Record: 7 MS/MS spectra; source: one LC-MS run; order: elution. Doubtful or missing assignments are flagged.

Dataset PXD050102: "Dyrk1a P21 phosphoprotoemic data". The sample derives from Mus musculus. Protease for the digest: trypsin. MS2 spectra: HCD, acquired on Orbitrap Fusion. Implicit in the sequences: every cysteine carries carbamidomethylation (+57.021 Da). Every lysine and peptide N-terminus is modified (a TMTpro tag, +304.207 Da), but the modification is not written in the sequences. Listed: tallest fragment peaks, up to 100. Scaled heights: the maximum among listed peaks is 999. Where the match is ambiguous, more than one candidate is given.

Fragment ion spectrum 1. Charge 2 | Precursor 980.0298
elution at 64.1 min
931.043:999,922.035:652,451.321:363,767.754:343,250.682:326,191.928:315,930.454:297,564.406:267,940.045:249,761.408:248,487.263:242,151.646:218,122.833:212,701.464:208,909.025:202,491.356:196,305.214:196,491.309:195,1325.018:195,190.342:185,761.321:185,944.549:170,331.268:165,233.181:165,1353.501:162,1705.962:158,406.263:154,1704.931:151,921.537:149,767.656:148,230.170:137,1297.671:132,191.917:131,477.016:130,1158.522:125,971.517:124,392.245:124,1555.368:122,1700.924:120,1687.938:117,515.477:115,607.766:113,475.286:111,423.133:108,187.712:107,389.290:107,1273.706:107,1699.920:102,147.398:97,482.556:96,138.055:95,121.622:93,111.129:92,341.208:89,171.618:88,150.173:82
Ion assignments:
ion	m/z
y1	451.32
y2	564.41
y3	701.46
y5	944.55
y8	1273.71
b1	406.26
b2-H3PO4	475.29
b9-H3PO4	1297.67
parent-H3PO4(2+)	931.04
parent-NH3(2+)	971.52
tag ion	305.21
Peptide candidates:
1) TS[Phospho]ITEVNEHIK (95%)
Formula: C70[13C]14H142N17[15N]4O29P | Monoisotopic mass: 1958.0371 Da | Explained intensity: 27%

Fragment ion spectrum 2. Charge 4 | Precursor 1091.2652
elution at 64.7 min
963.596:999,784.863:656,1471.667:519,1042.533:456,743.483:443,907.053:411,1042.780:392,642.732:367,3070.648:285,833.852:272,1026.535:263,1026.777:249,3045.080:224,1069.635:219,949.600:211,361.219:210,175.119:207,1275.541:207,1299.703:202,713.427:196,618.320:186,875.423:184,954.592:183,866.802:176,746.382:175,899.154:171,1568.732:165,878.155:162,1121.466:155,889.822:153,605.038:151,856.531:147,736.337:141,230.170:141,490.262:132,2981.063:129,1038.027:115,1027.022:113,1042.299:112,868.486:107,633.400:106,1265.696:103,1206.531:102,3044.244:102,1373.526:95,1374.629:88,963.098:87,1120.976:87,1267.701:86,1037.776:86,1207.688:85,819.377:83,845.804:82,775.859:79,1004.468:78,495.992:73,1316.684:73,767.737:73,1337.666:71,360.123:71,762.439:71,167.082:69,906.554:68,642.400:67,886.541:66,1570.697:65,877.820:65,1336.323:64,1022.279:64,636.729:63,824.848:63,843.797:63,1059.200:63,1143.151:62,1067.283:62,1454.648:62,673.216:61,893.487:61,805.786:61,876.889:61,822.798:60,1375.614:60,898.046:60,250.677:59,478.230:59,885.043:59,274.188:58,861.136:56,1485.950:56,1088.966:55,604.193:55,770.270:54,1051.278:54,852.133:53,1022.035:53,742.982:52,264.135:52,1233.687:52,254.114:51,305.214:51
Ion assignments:
ion	m/z
y1	175.12
y2	274.19
y3	361.22
y4	490.26
y5	618.32
y6	746.38
y7	875.42
y8	1004.47
y10	1206.53
y11	1373.53
y14(2+)	833.85
b5	1485.95
b5(2+)	743.48
b5(3+)	495.99
b7(2+)	856.53
b8(2+)	907.05
b8(3+)	605.04
b9(2+)	963.60
b9(3+)	642.73
b11(2+)	1069.64
b11(3+)	713.43
b12(2+)	1143.15
b12(3+)	762.44
b14(3+)	843.80
y11-H3PO4	1275.54
y13-H3PO4	1471.67
y13-H3PO4(2+)	736.34
y14-H3PO4	1568.73
y14-H3PO4(2+)	784.86
y14-H2O(2+)	824.85
b8-H2O(2+)	898.05
b9-H2O(2+)	954.59
b15-H3PO4(2+)	1299.70
internal PDM[Oxidation]	360.12
internal PDM[Oxidation]ED	604.19
tag ion	305.21
Peptide candidates:
1) KNTTKPETIPDM[Oxidation]EDS[Phospho]PPVS[Phospho]DSEEQQESVR (85%)
2) KNTTKPETIPDM[Oxidation]EDS[Phospho]PPVSDS[Phospho]EEQQESVR (15%)
Localization is not certain.
Formula: C158[13C]21H294N40[15N]6O72P2S | Monoisotopic mass: 4361.0481 Da | Explained intensity: 52%

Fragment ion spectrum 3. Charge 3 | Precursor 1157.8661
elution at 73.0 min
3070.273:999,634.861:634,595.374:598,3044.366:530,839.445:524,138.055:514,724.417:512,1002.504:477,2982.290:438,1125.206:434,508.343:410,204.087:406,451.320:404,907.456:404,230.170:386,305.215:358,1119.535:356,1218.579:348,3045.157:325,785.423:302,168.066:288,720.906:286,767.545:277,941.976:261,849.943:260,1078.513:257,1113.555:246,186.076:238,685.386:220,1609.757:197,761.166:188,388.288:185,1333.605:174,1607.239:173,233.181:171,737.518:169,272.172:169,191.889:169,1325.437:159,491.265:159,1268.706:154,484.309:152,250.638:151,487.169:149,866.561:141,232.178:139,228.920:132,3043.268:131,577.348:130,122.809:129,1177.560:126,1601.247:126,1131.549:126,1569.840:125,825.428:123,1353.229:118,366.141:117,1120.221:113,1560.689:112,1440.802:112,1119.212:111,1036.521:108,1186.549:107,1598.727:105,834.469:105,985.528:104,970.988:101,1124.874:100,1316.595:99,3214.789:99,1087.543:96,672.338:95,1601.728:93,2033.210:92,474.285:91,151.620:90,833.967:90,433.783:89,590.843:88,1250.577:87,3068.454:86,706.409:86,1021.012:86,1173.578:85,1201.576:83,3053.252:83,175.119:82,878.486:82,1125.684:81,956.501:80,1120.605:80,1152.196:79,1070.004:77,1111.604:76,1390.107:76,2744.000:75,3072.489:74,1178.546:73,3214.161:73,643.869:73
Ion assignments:
ion	m/z
y1	451.32
y2	508.34
y3	595.37
y4	724.42
y5	839.45
y6	1002.50
y7	1131.55
y8	1218.58
y9	1333.61
b1	737.52
b2	866.56
b2(2+)	433.78
b3(2+)	484.31
b4(2+)	577.35
b5	1268.71
b5(2+)	634.86
b6(2+)	685.39
b7	1440.80
b7(2+)	720.91
b8	1569.84
b8(2+)	785.42
b9(2+)	849.94
b10(2+)	907.46
b13(2+)	1070.00
y4-H2O	706.41
y9-NH3	1316.60
y12-H3PO4	1560.69
b11-H3PO4(2+)	941.98
b13-H3PO4(2+)	1021.01
b14-H3PO4(2+)	1078.51
b16-H3PO4(2+)	1186.55
b19-H3PO4(2+)	1390.11
parent-H3PO4(3+)	1125.21
parent-NH3(3+)	1152.20
tag ion	305.22
Peptide candidates:
1) KETWDTAEEDS[Phospho]GTDSEYDESGK (90%)
2) KETWDTAEEDSGT[Phospho]DSEYDESGK (10%)
Localization is not certain.
Formula: C125[13C]21H223N28[15N]6O60P | Monoisotopic mass: 3470.5708 Da | Explained intensity: 44%

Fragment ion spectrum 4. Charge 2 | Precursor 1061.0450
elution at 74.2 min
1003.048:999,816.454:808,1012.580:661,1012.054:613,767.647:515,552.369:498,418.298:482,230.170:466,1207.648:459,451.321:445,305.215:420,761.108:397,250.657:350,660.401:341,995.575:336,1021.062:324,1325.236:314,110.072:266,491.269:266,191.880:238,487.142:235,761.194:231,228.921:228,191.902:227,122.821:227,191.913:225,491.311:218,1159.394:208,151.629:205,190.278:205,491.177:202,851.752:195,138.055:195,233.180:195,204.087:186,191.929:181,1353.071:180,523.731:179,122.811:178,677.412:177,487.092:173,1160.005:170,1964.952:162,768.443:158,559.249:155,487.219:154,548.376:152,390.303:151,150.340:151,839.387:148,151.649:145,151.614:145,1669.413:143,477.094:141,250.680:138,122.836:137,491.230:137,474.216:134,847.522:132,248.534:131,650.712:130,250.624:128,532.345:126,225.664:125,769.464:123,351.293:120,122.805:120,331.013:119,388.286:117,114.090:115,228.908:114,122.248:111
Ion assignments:
ion	m/z
y1	451.32
y2	552.37
y4	768.44
y6	995.58
y8	1207.65
b1	418.30
b2	532.35
b3	660.40
b5-H3PO4	816.45
a1	390.30
parent-H3PO4(2+)	1012.05
tag ion	305.22
Peptide candidates:
1) LNQSS[Phospho]PDNLTDTK (65%)
2) LNQS[Phospho]SPDNLTDTK (30%)
Localization is not certain.

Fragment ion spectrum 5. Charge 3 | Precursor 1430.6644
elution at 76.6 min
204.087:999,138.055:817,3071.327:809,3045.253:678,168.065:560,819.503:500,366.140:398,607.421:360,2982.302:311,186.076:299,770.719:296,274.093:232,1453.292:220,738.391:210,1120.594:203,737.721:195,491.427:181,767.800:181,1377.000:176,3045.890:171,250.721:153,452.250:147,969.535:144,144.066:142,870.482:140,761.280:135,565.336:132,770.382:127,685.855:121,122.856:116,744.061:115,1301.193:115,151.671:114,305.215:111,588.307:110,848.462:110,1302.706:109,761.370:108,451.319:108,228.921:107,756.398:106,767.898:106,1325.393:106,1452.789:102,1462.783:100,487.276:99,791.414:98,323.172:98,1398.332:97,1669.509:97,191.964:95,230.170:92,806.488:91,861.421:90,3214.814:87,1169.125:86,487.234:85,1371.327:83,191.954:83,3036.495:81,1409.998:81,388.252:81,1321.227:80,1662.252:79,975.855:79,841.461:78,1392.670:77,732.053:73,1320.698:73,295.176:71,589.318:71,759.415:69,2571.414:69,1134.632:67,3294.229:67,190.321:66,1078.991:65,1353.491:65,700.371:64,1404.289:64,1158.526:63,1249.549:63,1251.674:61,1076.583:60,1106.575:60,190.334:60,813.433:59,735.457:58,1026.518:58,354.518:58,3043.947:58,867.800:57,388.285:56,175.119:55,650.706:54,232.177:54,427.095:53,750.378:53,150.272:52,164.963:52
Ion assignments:
ion	m/z
y1	175.12
y2	607.42
y4	819.50
y7	1120.59
b1	452.25
b2	565.34
b5	870.48
b9	1251.67
b12(2+)	791.41
y17-H3PO4(2+)	1078.99
y20-H3PO4(2+)	1249.55
b5-CH4SO	806.49
tag ion	305.22
Peptide candidates:
1) M[Oxidation]LPHAPGVQMQAIPEDAVHEDS[Phospho]GDEDGEDPDKR (90%)
Formula: C164[13C]14H280N45[15N]4O67PS2 | Monoisotopic mass: 4288.9539 Da | Explained intensity: 14%

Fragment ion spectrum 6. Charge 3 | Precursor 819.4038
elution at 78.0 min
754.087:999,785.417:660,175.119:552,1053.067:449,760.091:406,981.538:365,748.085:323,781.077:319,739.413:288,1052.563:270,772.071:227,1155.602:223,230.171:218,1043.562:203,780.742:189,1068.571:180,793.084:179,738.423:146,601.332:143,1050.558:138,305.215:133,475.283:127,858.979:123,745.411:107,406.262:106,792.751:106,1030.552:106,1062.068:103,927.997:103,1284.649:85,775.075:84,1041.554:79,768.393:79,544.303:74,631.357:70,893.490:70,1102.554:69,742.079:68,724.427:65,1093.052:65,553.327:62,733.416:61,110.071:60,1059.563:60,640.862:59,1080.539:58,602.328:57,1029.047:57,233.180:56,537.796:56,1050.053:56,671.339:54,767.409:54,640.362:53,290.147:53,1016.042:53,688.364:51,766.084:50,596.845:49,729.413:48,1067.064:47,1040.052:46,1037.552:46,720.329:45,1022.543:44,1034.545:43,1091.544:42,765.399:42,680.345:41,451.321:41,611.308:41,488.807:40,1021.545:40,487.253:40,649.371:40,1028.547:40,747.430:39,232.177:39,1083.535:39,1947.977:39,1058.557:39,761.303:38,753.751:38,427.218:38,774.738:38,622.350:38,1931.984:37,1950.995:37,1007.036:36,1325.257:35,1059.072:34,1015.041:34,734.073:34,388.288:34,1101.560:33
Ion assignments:
ion	m/z
y1	175.12
y2	290.15
y5	601.33
y6	688.36
y7	785.42
y9	981.54
y10	1068.57
y11	1155.60
y12	1284.65
y13(2+)	858.98
b1	406.26
y4-NH3	487.25
y6-NH3	671.34
y7-H2O	767.41
y7-NH3	768.39
y10-H2O	1050.56
y14-H3PO4(2+)	893.49
b2-H3PO4	475.28
b4-H3PO4(2+)	537.80
internal PTLD	427.22
internal PSPTLD	611.31
tag ion	305.22
Peptide candidates:
1) TS[Phospho]S[Phospho]KESSPVPSPTLDR (98%)
Formula: C86[13C]14H170N22[15N]4O40P2 | Monoisotopic mass: 2455.1894 Da | Explained intensity: 31%

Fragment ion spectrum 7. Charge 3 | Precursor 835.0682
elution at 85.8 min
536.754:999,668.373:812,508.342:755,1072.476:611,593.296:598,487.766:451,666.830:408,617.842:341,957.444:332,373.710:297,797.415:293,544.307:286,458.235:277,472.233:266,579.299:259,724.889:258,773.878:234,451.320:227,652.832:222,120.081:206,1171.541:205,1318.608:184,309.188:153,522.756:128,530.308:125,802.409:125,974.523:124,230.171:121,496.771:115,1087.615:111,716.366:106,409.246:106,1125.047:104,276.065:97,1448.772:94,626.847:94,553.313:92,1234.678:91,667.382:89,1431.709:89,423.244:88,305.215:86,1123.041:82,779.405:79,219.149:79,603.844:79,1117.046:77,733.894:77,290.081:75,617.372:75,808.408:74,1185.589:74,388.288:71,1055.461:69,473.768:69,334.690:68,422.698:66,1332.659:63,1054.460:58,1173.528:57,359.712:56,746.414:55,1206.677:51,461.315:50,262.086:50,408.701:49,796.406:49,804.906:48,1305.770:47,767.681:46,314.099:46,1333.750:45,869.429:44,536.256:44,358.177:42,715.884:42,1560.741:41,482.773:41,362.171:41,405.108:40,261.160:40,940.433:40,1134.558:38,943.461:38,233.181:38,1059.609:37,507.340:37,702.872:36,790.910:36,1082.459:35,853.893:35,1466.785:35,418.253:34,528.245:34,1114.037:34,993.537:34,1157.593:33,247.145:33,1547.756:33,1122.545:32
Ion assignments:
ion	m/z
y1	451.32
y2	508.34
y3	668.37
y3(2+)	334.69
y4	797.42
y5	957.44
y6	1072.48
y7	1171.54
y8	1318.61
y10	1560.74
b1	461.32
b3(2+)	358.18
b4(2+)	422.70
b5	943.46
b5(2+)	472.23
b6(2+)	536.75
b7	1185.59
b7(2+)	593.30
b8	1332.66
b8(2+)	666.83
b9(2+)	716.37
b10(2+)	773.88
b11(2+)	853.89
y4-H2O	779.41
y6-H2O	1054.46
b3-H3PO4	617.37
b3-H3PO4(2+)	309.19
b4-H3PO4	746.41
b4-H3PO4(2+)	373.71
b5-H3PO4(2+)	423.24
b6-H3PO4	974.52
b6-H3PO4(2+)	487.77
b6-NH3(2+)	528.25
b7-H3PO4	1087.62
b7-H3PO4(2+)	544.31
b8-H3PO4	1234.68
b8-H3PO4(2+)	617.84
b9-H3PO4	1333.75
b9-H3PO4(2+)	667.38
b10-H3PO4	1448.77
b10-H3PO4(2+)	724.89
b11-H3PO4(2+)	804.91
b12-H3PO4(2+)	869.43
a7	1157.59
parent-H3PO4(3+)	802.41
internal FV-CO	219.15
internal FV	247.15
internal IF	261.16
internal CE-CO	262.09
internal DC	276.07
internal CE	290.08
internal FVD	362.17
internal DCE	405.11
F immonium	120.08
tag ion	305.22
y6-H2O M+1	1055.46
Peptide candidates:
1) RSS[Phospho]EVEIFVDCECGK (70%)
2) RS[Phospho]SEVEIFVDCECGK (30%)
Localization is not certain.